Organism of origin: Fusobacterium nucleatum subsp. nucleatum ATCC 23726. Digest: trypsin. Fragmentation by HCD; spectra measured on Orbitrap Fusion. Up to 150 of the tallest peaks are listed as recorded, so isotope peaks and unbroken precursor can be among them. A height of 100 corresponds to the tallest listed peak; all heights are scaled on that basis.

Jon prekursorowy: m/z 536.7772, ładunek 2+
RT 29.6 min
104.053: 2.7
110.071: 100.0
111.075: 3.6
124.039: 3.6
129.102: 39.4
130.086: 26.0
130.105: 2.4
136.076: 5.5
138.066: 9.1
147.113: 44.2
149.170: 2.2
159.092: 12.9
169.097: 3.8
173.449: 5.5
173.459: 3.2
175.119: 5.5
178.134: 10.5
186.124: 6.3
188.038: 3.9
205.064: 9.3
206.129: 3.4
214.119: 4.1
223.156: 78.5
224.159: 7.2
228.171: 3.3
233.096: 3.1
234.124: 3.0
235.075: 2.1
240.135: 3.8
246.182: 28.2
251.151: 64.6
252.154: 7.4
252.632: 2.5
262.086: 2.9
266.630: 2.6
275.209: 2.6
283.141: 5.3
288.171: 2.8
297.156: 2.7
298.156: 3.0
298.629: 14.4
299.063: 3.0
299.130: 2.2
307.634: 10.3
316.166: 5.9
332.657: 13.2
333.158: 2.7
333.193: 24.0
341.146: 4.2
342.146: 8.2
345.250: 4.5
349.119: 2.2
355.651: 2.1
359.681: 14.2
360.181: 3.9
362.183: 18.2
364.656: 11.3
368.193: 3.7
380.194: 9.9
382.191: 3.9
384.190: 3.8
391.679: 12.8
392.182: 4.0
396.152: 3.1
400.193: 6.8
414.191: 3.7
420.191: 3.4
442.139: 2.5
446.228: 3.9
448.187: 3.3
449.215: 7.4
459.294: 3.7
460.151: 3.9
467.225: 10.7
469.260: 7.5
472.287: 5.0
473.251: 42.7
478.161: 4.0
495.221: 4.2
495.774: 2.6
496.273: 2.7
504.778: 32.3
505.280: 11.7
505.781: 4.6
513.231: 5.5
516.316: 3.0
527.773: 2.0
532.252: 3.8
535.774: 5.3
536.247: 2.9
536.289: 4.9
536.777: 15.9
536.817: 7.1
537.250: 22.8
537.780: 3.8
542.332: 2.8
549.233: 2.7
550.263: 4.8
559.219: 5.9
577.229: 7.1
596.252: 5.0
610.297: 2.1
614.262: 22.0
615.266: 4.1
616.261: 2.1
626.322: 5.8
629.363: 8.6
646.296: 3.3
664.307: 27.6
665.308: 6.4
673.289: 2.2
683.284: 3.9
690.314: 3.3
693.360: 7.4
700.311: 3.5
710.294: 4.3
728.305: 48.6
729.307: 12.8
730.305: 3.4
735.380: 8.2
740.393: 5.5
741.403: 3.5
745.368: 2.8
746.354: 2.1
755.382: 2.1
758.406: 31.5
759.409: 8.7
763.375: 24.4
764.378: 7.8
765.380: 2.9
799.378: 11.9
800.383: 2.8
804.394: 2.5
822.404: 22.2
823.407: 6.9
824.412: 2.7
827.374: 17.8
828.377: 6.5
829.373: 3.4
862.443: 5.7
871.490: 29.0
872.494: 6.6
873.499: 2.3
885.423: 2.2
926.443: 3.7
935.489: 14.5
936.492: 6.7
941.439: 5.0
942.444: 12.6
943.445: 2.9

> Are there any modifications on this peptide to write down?
Yes, report oxidation on M5.

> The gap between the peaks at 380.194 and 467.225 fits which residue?
With a residue mass of 87.032, serine (S) matches the gap of 87.031.

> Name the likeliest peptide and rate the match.
- HLESM[Oxidation]NVVK: 0.99

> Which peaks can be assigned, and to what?
104.053 -> Imm-M, 110.071 -> Imm-H, 111.075 -> Imm-H M+1, 129.102 -> y1-H2O, 130.086 -> y1-NH3, 130.105 -> y1-H2O M+1, 147.113 -> y1, 186.124 -> int(NV-CO), 214.119 -> int(NV), 223.156 -> a2, 224.159 -> a2 M+1, 228.171 -> y2-H2O, 235.075 -> int(SM[Oxidation]), 246.182 -> y2, 251.151 -> b2, 252.154 -> b2 M+1, 262.086 -> int(M[Oxidation]N), 298.629 -> b5-H2O^2, 299.130 -> b5-H2O^2 M+1, 307.634 -> b5^2, 345.250 -> y3, 349.119 -> int(SM[Oxidation]N), 355.651 -> b6-H2O^2, 362.183 -> b3-H2O, 364.656 -> b6^2, 380.194 -> b3, 414.191 -> b7^2, 448.187 -> int(SM[Oxidation]NV), 449.215 -> b4-H2O, 459.294 -> y4, 467.225 -> b4, 478.161 -> int(ESM[Oxidation]N), 504.778 -> precursor-CH4SO^2, 505.280 -> precursor-CH4SO^2 M+1, 505.781 -> precursor-CH4SO^2 M+2, 527.773 -> precursor-H2O^2, 536.777 -> precursor^2, 542.332 -> y5-CH4SO, 550.263 -> b5-CH4SO, 596.252 -> b5-H2O, 614.262 -> b5, 615.266 -> b5 M+1, 629.363 -> y6-CH4SO, 664.307 -> b6-CH4SO, 665.308 -> b6-CH4SO M+1, 693.360 -> y6, 700.311 -> a6, 710.294 -> b6-H2O, 728.305 -> b6, 729.307 -> b6 M+1, 730.305 -> b6 M+2, 758.406 -> y7-CH4SO, 759.409 -> y7-CH4SO M+1, 763.375 -> b7-CH4SO, 764.378 -> b7-CH4SO M+1, 765.380 -> b7-CH4SO M+2, 799.378 -> a7, 800.383 -> a7 M+1, 804.394 -> y7-H2O, 822.404 -> y7, 823.407 -> y7 M+1, 824.412 -> y7 M+2, 827.374 -> b7, 828.377 -> b7 M+1, 829.373 -> b7 M+2, 862.443 -> b8-CH4SO, 871.490 -> y8-CH4SO, 872.494 -> y8-CH4SO M+1, 873.499 -> y8-CH4SO M+2, 926.443 -> b8, 935.489 -> y8, 936.492 -> y8 M+1